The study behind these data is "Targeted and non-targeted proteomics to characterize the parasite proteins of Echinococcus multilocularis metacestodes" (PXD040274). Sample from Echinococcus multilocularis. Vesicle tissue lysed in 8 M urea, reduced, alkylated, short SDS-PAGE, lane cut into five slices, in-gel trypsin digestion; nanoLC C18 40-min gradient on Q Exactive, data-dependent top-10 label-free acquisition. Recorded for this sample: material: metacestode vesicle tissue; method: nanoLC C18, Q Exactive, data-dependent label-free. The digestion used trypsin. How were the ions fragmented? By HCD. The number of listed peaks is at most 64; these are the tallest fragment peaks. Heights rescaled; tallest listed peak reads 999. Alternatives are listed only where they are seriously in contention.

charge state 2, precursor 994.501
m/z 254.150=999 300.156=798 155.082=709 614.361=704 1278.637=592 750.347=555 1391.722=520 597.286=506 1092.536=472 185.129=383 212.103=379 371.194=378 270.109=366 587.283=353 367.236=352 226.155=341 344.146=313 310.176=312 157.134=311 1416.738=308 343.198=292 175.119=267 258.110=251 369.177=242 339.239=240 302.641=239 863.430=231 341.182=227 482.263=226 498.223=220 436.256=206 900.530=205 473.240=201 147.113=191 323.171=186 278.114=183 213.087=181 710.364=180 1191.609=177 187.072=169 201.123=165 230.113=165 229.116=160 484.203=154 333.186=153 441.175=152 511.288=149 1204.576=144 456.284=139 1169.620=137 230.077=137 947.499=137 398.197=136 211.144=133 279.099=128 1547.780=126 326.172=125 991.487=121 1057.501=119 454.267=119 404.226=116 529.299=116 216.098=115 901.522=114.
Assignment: LDDPGVLSVTQIYNYYK
How sure: almost certain, 99%
Matched intensity: 44%
Bonds covered: 14 of 16
Protein: Transaldolase (EmuJ_000092800, A0A087VYA8)
Taxon: Echinococcus multilocularis
Precursor neutral mass: 1986.987 Da
Explained peaks: 147.113 = y1, 310.176 = y2, 473.240 = y3, 587.283 = y4, 750.347 = y5, 863.430 = y6, 991.487 = y7, 1092.536 = y8, 1191.609 = y9, 1278.637 = y10, 1391.722 = y11, 229.116 = b2, 344.146 = b3, 498.223 = b5, 597.286 = b6, 201.123 = a2, 254.150 = int(PGV), 270.109 = int(DPG), 343.198 = int(TQI), 367.236 = int(PGVL), 369.177 = int(DPGV), 441.175 = int(YNY), 454.267 = int(PGVLS)